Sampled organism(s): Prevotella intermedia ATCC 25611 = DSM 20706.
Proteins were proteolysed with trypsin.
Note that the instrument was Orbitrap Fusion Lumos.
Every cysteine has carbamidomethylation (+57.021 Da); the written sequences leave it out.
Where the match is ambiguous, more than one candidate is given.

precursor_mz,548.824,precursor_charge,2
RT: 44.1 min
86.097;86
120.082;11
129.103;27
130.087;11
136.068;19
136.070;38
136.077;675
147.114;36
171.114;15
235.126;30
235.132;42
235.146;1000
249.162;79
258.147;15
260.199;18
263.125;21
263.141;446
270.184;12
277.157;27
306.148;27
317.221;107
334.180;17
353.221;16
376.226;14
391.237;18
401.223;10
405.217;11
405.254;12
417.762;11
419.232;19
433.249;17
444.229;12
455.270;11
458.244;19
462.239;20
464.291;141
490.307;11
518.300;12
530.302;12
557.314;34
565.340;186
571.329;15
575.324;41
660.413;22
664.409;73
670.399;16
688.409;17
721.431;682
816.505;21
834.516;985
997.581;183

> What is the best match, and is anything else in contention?
VYLGVTFGLK, probability 99%

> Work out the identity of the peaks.
86.097 (imm L/I), 120.082 (imm F), 129.103 (y1-H2O), 130.087 (y1-NH3), 136.077 (imm Y), 147.114 (y1), 171.114 (int LG), 235.146 (a2), 249.162 (int YL-CO), 258.147 (int GVT), 260.199 (y2), 263.141 (b2), 270.184 (int LGV), 277.157 (int YL), 306.148 (int TFG), 317.221 (y3), 334.180 (int YLG), 376.226 (b3), 405.217 (int GVTF), 405.254 (a4), 417.762 (y8++), 419.232 (int TFGL), 433.249 (b4), 464.291 (y4), 565.340 (y5), 664.409 (y6), 721.431 (y7), 816.505 (y8-H2O), 834.516 (y8), 997.581 (y9)

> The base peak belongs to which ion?
Ion: a2. m/z: 235.146. Corresponds to the first 2 residues (VY), charge 1+, minus CO.

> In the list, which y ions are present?
y1, y2, y3, y4, y5, y6, y7, y8 and y9.